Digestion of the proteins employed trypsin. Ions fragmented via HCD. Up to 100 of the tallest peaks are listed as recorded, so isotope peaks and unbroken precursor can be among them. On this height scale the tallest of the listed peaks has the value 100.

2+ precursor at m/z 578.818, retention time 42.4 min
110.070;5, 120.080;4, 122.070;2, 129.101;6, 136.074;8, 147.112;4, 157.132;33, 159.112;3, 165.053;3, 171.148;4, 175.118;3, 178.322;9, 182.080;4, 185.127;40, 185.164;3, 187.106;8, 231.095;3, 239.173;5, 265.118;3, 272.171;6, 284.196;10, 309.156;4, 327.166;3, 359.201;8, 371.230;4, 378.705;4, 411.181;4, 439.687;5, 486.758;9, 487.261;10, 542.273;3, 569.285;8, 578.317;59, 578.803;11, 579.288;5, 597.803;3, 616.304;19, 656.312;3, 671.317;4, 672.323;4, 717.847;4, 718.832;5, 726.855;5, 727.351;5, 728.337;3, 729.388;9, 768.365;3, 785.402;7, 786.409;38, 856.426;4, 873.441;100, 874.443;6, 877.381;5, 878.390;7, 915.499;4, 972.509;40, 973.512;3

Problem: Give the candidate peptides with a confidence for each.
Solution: ALVSGLEQSPR (confidence 0.99)

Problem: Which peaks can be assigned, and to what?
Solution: [(157.132, "a2"), (159.112, "internal-VS-28"), (175.118, "y1"), (185.127, "b2"), (187.106, "internal-VS"), (272.171, "y2"), (284.196, "b3"), (359.201, "y3"), (371.230, "b4"), (486.758, "y9(2+)"), (487.261, "y4"), (616.304, "y5"), (729.388, "y6"), (786.409, "y7"), (873.441, "y8"), (874.443, "y8 13C"), (972.509, "y9"), (973.512, "y9 13C")]

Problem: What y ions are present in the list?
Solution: y1, y2, y3, y4, y5, y6, y7, y8 and y9.

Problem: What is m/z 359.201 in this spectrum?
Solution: The peak at m/z 359.201 comes from y3, that is, the last 3 residues (SPR), charge 1+.